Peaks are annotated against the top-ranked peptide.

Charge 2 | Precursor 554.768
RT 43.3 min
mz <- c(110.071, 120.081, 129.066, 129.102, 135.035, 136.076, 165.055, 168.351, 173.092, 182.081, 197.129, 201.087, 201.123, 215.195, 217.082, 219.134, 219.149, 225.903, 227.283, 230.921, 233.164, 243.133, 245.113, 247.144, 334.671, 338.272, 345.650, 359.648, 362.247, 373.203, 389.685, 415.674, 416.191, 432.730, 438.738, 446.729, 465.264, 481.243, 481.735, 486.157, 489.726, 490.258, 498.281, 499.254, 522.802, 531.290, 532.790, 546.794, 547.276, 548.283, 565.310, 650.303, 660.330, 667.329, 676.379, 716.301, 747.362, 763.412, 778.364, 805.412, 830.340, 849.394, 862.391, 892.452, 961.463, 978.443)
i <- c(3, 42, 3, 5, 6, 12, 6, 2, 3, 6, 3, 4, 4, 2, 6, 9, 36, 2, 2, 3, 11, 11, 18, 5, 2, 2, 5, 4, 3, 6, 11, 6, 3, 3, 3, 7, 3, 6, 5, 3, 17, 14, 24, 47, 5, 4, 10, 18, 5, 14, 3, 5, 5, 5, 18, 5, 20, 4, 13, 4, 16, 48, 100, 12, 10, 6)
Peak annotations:
ion	m/z
b7+	862.391
F immonium	120.081
a2+	219.149
y6+	747.362
y8+	961.463
b2+	247.144
y5+	660.330
y4+	531.290
Assignment: FVDSEQRDL
Match probability: 99%
Modifications: none
Calculated mass: 1107.5197 Da
Explained intensity: 31%
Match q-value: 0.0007
Organism: Homo sapiens
Observed mass: 1107.521 Da

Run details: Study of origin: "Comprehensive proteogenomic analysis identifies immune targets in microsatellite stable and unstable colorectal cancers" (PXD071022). Organism of origin: Homo sapiens. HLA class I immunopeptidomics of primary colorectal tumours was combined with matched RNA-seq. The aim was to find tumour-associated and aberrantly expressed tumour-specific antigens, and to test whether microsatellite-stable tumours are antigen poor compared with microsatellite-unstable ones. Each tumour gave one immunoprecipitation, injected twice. Conditions of this sample: material: primary tumor tissue (colon); clinical group: colorectal adenocarcinoma; extract: HLA class I peptides (W6/32 immunoprecipitation). Digestion enzyme: none used. Measured on Orbitrap Ascend.